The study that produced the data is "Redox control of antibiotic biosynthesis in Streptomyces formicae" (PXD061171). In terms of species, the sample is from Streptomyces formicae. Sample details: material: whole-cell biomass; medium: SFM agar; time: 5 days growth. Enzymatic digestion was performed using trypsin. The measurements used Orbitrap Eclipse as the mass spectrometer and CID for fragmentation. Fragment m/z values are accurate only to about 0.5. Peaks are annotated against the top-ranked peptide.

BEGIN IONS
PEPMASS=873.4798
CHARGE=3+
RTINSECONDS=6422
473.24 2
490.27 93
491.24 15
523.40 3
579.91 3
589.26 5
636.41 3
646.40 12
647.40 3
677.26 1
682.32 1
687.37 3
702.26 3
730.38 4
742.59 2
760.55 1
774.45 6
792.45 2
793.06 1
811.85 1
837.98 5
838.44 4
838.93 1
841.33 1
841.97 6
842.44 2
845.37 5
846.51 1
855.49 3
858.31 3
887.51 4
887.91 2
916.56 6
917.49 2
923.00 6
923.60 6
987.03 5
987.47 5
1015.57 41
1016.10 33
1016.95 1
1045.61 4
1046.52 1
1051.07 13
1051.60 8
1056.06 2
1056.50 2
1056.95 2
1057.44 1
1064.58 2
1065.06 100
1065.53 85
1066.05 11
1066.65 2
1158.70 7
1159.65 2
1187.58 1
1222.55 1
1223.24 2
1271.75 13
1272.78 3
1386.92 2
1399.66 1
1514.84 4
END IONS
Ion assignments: 490.27: y4, 491.24: y4 M+1, 589.26: y5, 646.40: y6, 647.40: y6 M+1, 730.38: b4, 774.45: y7, 837.98: b12^2+, 845.37: y8, 846.51: y8 M+1, 887.51: b13^2+, 916.56: b6, 917.49: b6 M+1, 923.00: b14^2+, 987.03: b15^2+, 1015.57: b16^2+, 1045.61: b7, 1046.52: b7 M+1, 1065.06: b17^2+, 1158.70: b8, 1159.65: b8 M+1, 1271.75: b9, 1272.78: b9 M+1, 1514.84: b11
Ranked matches:
#1 [+304.2071]-LAQISVEIIDQC[+57.0215]VAQGVPFAR | confident, 99%
Molecular formula: C110[13C]7H193N29[15N]2O34S
Calculated monoisotopic mass: 2617.4222 Da
Error: -1.8 ppm
Explained intensity: 60%
Bond coverage: 12 of 20